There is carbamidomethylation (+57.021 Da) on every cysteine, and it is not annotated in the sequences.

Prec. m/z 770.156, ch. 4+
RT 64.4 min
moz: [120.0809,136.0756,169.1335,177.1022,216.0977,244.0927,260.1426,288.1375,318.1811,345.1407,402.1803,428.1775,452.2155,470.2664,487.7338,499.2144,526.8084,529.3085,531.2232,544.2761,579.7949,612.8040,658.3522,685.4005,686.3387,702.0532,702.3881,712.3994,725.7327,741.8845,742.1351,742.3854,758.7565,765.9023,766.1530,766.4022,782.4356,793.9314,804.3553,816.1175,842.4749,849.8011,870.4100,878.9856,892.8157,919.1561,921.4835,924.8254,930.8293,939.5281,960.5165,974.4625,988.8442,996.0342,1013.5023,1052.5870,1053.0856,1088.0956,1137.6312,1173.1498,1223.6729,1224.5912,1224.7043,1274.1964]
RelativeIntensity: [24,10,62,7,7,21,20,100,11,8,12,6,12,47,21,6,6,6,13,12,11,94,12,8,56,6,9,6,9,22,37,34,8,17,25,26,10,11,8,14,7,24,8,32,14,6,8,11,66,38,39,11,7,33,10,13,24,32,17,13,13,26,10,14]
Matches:
- (carb)-LMNETTAVALAYGIYKQDLPALEEKPR | 99%
Modified residues: carbamylation on the N-terminus; Chemical formula: C137H221N35O43S; Monoisotopic mass: 3076.5903 Da; Explained intensity: 59%; Bonds covered: 18 of 26; Source protein: Heat shock 70 kDa protein 4 (HSPA4, P34932); Taxon: Homo sapiens; Precursor neutral mass: 3076.595 Da
What each peak is:
288.1375	b2
930.8293	y25(3+)
470.2664	y8(2+)
960.5165	y16(2+)
939.5281	y8
996.0342	y17(2+)
878.9856	y15(2+)
1088.0956	y19(2+)
766.4022	precursor-17(4+) 13C2
766.1530	precursor-17(4+) 13C
849.8011	y23(3+)
244.0927	int(NE)
260.1426	a2
765.9023	precursor-17(4+)
1137.6312	y20(2+)
892.8157	y24(3+)
816.1175	y22(3+)
1274.1964	y23(2+)
531.2232	b4
1223.6729	y22(2+)
1173.1498	y21(2+)
658.3522	y5
402.1803	b3
974.4625	b9
793.9314	y13(2+)
136.0756	imm(Y)
782.4356	y21(3+)
1013.5023	b18(2+)
725.7327	y19(3+)
702.3881	y18(3+) 13C
804.3553	b7
758.7565	y20(3+)
345.1407	int(NET)
842.4749	y7
216.0977	int(NE-28)
712.3994	y12(2+)
526.8084	y9(2+)
702.0532	y18(3+)
529.3085	y4

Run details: Organism(s): Homo sapiens. Sample conditions: clinical group: histologically normal; time: fetal; material: testis; extract: SDS-PAGE gel protein fractionation; method: gel fractionation, LTQ Orbitrap Velos; fraction: 05. Digestion enzyme: trypsin. Fragmentation type: HCD.